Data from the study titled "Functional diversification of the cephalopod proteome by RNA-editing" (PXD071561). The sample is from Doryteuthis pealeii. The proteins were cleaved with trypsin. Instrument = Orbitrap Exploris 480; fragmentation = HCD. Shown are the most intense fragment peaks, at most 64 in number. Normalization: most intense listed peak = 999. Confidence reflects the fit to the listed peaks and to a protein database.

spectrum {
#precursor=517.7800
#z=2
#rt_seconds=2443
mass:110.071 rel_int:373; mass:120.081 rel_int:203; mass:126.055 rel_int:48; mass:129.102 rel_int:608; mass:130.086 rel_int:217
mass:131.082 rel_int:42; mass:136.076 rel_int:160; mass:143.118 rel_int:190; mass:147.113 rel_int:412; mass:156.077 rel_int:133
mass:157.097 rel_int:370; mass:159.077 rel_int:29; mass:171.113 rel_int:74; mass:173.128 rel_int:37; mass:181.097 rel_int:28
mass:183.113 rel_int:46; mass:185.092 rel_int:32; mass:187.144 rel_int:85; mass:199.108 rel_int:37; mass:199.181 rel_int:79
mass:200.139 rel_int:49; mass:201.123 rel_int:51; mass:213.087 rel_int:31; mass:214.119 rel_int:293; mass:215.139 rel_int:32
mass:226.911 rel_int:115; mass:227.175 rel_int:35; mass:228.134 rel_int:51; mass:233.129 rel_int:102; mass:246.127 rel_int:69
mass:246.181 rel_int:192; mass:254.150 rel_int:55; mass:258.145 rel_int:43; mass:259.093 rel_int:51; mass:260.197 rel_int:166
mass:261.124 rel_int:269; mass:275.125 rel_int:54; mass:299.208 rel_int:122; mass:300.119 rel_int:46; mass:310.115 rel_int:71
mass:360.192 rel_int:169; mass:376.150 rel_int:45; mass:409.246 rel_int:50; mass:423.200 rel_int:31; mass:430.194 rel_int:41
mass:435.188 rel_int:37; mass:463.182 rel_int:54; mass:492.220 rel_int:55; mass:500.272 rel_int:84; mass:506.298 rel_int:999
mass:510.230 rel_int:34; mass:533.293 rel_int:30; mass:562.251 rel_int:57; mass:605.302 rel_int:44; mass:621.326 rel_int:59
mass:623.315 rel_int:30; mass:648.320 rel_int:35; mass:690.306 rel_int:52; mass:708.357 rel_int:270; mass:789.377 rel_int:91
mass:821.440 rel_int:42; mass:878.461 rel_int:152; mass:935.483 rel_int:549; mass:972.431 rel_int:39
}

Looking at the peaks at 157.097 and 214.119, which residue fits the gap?
The difference is 57.022, which corresponds to glycine (G), residue mass 57.021.

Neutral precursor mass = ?
(m/z − 1.00728) × 2 = 1033.545 Da.

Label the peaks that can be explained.
147.113: y1 +K
246.181: y2 +V
409.246: y3 +Y
506.298: y4 +P
621.326: y5 +D
708.357: y6 +S
821.440: y7 +L
878.461: y8 +G
935.483: y9 +G
157.097: b2 +VG
214.119: b3 +G
789.377: b8
130.086: y1-NH3
129.102: a2
143.118: GL-CO internal
171.113: GL internal
173.128: LS-CO internal
183.113: LS-H2O internal
185.092: DP-CO internal
201.123: LS internal
213.087: DP internal
228.134: GGL internal
233.129: PY-CO internal
258.145: GLS internal
261.124: PY internal
300.119: SDP internal
360.192: PYV internal
376.150: DPY internal
463.182: SDPY internal
136.076: imm. Y

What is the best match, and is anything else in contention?
VGGLSDPYVK
Certainty: confident

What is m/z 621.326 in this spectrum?
m/z 621.326 is identified as y5, representing the last 5 residues (DPYVK), charge 1+.